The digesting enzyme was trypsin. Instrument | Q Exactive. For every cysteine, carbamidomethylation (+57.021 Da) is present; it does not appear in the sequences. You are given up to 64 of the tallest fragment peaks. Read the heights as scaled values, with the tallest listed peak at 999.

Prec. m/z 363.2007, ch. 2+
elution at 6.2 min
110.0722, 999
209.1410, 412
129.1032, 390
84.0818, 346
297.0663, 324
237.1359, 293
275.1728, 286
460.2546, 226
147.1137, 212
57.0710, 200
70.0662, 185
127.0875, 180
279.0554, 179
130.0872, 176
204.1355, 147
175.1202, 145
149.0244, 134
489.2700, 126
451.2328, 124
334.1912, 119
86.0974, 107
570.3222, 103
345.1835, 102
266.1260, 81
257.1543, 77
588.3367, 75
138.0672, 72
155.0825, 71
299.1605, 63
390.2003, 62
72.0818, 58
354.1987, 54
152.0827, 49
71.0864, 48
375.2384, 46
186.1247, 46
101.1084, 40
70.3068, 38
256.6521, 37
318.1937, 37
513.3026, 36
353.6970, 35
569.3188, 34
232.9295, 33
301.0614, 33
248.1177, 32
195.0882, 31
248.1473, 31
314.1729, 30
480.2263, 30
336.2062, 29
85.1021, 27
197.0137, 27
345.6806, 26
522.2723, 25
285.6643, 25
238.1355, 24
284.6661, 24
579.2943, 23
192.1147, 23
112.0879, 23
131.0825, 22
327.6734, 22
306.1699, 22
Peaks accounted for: 147.11 y1 +K, 204.14 y2 +G, 275.17 y3 +A, 390.20 y4 +D, 489.27 y5 +V, 588.34 y6 +V, 237.14 b2 +HV, 336.21 b3 +V, 451.23 b4 +D, 522.27 b5 +A, 579.29 b6 +G, 129.10 y1-H2O, 130.09 y1-NH3, 186.12 y2-H2O, 570.32 y6-H2O, 285.66 y6-H2O++, 318.19 b3-H2O, 209.14 a2, 354.20 precursor-H2O++, 314.17 internal VVD, 72.08 imm. V, 84.08 imm. K-NH3, 101.11 imm. K, 110.07 imm. H
Candidate peptides: {"HVVDAGK": 0.99}
Mods: none
Calculated monoisotopic mass: 724.3868 Da
Mass error: +0.1 ppm
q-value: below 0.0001